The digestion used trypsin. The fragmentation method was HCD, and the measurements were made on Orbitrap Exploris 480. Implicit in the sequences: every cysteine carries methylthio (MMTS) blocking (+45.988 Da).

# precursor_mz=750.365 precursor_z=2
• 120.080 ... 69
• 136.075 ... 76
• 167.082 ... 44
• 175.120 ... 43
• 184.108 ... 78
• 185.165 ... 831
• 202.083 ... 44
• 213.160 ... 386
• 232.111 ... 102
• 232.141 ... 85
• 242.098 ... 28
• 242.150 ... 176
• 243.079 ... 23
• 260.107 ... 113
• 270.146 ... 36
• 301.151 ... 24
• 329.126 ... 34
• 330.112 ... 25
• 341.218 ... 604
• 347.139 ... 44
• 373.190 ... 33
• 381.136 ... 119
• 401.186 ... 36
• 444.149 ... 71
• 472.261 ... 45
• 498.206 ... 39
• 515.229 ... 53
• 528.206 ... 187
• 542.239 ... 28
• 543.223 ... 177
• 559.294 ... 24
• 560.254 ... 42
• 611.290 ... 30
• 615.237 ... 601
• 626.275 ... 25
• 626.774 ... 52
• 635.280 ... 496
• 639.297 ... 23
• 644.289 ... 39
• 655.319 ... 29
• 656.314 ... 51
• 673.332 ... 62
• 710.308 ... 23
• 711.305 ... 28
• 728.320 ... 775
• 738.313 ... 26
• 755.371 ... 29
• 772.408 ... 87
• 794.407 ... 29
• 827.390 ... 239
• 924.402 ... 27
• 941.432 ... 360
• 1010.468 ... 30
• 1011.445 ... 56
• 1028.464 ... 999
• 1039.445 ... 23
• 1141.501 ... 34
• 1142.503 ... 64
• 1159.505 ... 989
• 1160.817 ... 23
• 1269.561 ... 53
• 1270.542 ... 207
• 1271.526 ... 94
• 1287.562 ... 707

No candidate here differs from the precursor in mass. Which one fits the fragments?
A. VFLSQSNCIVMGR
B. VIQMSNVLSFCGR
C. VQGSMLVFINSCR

Answer: B
Matches among the b and y ions: 2 for A, 18 for B and 1 for C.

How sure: very strong
Peak assignments: 120.080 imm F, 175.120 y1, 185.165 a2, 202.083 internal SN, 213.160 b2, 232.111 internal QM-CO, 232.141 y2, 242.150 internal IQ, 260.107 internal QM, 301.151 internal SNV, 329.126 internal QMS-H2O, 341.218 b3, 347.139 internal QMS, 373.190 internal IQM, 381.136 y3, 472.261 b4, 528.206 y4, 559.294 b5, 615.237 y5, 635.280 y11-H2O++, 644.289 y11++, 655.319 b6-H2O, 673.332 b6, 710.308 y6-H2O, 728.320 y6, 755.371 b7-NH3, 772.408 b7, 827.390 y7, 924.402 y8-NH3, 941.432 y8, 1011.445 y9-NH3, 1028.464 y9, 1141.501 y10-H2O, 1159.505 y10, 1269.561 y11-H2O, 1270.542 y11-NH3, 1287.562 y11